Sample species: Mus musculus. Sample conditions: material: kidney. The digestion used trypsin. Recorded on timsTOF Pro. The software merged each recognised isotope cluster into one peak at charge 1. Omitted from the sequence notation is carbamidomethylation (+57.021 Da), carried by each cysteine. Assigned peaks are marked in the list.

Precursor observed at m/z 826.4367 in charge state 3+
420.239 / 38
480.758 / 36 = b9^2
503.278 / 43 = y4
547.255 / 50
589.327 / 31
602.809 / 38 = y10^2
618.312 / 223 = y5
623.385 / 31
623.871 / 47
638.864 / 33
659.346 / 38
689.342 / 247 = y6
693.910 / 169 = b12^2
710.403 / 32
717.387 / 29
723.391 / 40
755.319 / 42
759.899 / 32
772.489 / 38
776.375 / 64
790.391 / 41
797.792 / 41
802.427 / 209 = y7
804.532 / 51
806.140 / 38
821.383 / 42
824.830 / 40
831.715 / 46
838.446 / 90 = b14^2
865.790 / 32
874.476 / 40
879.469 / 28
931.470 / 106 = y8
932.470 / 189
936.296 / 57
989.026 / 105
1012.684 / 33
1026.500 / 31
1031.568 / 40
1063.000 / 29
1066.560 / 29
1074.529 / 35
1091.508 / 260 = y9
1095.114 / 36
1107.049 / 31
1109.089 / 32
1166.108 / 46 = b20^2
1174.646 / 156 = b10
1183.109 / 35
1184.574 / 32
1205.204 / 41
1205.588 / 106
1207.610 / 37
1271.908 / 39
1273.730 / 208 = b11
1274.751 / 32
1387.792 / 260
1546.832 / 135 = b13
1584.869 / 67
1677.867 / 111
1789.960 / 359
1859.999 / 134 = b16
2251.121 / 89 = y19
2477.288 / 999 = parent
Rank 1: LLEVEHPAAK[hydroxyisobutyryl]VLCELADLQDK 85%
Modified residues: hydroxyisobutyrylation on K10
Chemical formula: C109H181N27O36S
Calculated mass: 2476.2883 Da
Error: -0.0 ppm
Bond coverage: 11 of 20
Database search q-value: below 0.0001
Stretches of unproven order: E3-A9, L18-D20